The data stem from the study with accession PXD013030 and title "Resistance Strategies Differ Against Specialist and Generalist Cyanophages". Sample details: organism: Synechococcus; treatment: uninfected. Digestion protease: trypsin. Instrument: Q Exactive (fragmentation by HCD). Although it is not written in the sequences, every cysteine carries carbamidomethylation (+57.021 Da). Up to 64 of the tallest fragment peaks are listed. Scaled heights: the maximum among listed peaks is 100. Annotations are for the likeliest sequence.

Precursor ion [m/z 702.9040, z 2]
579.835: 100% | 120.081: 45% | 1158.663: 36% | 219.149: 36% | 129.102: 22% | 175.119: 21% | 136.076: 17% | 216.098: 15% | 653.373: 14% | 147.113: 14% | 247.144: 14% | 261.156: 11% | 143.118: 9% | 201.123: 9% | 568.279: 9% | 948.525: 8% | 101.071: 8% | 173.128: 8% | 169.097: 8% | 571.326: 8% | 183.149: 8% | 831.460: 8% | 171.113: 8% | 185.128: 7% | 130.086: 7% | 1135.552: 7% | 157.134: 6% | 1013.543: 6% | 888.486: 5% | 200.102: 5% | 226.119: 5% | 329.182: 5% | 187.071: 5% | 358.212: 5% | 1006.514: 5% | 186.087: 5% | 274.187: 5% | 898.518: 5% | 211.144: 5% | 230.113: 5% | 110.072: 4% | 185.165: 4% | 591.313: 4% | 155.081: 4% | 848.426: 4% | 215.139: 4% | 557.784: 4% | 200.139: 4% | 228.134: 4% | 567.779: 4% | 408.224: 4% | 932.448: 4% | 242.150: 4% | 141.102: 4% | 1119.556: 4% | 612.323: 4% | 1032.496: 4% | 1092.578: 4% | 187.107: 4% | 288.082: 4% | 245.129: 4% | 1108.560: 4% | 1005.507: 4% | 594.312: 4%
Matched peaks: 120.081 (imm F), 129.102 (y(1)-H2O), 130.086 (y(1)-NH3), 147.113 (y(1)), 173.128 (int IS-CO), 183.149 (int PI-CO), 201.123 (int IS), 211.144 (int PI), 219.149 (a(2)), 245.129 (int FP), 247.144 (b(2)), 261.156 (y(2)), 358.212 (int FPI), 408.224 (y(3)), 571.326 (y(10)-NH3++), 579.835 (y(10)++), 591.313 (y(5)-NH3), 653.373 (y(11)++), 948.525 (y(8)), 1158.663 (y(10))
Leading candidate: VFPISRPSLFNK
How sure: 0.99
Chemical formula: C67H105N17O16 | Monoisotopic mass: 1403.7925 Da | Share of listed intensity explained: 58% | Bond coverage: 6 of 11 | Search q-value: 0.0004 | Residues the ladder does not order: P3-I4, S5-L9